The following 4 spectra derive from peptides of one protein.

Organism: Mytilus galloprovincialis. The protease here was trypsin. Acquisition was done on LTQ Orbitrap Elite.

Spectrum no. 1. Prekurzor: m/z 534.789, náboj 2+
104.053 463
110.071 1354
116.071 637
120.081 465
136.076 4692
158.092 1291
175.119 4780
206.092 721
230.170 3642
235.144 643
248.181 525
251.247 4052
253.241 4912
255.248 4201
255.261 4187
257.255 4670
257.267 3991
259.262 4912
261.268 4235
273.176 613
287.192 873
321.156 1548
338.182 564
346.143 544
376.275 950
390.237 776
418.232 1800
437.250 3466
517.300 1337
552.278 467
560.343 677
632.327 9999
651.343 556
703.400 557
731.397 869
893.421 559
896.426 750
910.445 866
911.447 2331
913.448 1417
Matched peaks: 104.053: Imm-M | 136.076: Imm-Y | 158.092: y1-NH3 | 175.119: y1 | 230.170: tag ion | 287.192: b1 | 321.156: y2-NH3 | 338.182: y2 | 346.143: int(MVD) | 390.237: a2 | 418.232: b2 | 437.250: y3 | 517.300: b3 | 552.278: y4 | 632.327: b4 | 651.343: y5 | 703.400: a5 | 731.397: b5
Likeliest peptide: [TMT6plex]-GMVDVYR - 99%

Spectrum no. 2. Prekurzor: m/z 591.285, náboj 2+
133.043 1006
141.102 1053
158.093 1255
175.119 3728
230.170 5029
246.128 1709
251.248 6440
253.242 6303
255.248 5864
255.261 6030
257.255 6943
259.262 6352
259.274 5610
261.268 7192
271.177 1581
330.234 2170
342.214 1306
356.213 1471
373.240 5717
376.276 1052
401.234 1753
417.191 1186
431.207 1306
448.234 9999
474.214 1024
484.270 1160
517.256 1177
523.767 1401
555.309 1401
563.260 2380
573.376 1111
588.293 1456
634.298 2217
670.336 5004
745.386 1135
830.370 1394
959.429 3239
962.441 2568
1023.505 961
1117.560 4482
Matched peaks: 133.043: Imm-C(cam) | 158.093: y1-NH3 | 175.119: y1 | 230.170: tag ion | 271.177: y2-NH3 | 373.240: a2 | 401.234: b2 | 431.207: y3-NH3 | 448.234: y3 | 484.270: b3-CH4SO | 555.309: b4-CH4SO | 563.260: y4 | 634.298: y5 | 670.336: b5-CH4SO | 830.370: b6-CH4SO
Likeliest peptide: [TMT6plex]-GNM[Oxidation]AN[Deamidated]C[Carbamidomethyl]IR - 99%

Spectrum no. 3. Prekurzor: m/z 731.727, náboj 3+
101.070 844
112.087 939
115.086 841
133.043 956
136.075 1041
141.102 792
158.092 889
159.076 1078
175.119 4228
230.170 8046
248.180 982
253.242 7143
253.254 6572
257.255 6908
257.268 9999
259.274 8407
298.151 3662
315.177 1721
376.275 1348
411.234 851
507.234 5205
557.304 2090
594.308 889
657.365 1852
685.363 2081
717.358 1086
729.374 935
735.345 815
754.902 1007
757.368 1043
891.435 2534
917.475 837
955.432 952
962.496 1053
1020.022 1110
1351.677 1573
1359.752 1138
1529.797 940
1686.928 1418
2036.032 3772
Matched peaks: 101.070: Imm-Q | 112.087: Imm-R-NH3 | 133.043: Imm-C(cam) | 136.075: Imm-Y | 158.092: b3++ | 159.076: b2 | 175.119: y1 | 230.170: tag ion | 298.151: b3-NH3 | 315.177: b3 | 411.234: b4-NH3 | 507.234: y4 | 557.304: b5 | 657.365: a6 | 685.363: b6 | 735.345: y6 | 754.902: y11++ | 891.435: y8 | 1359.752: b10 | 1686.928: b13
Likeliest peptide: TGRLEQPYK[TMT6plex]GVIDC[Carbamidomethyl]TAR - 99%

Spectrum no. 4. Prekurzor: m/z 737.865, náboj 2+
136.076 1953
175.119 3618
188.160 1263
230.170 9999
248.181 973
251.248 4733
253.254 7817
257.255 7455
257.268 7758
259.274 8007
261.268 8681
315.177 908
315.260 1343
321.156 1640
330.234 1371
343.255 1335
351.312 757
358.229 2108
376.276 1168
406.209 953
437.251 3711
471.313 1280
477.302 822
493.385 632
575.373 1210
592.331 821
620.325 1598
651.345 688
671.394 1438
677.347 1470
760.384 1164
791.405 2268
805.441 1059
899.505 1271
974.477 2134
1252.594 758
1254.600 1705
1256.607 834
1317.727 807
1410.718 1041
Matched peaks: 136.076: Imm-Y | 175.119: y1 | 230.170: tag ion | 321.156: y2-NH3 | 330.234: a1 | 358.229: b1 | 437.251: y3 | 477.302: a2 | 592.331: a3 | 620.325: b3 | 651.345: y5 | 677.347: b4 | 760.384: b5-CH4SO | 791.405: y7-CH4SO | 974.477: b7-CH4SO
Likeliest peptide: [TMT6plex]-QFN[Deamidated]GM[Oxidation]VDVYR - 95%

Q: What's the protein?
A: ADP/ATP translocase (MGAL_10B012675, A0A8B6GV47).

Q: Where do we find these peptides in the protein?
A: TGRLEQPYKGVIDCTAR (44-60), GNMANCIR (73-80), QFNGMVDVYR (153-162), GMVDVYR (156-162).

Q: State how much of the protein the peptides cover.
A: They cover 12% of the protein, 35 of its 303 residues.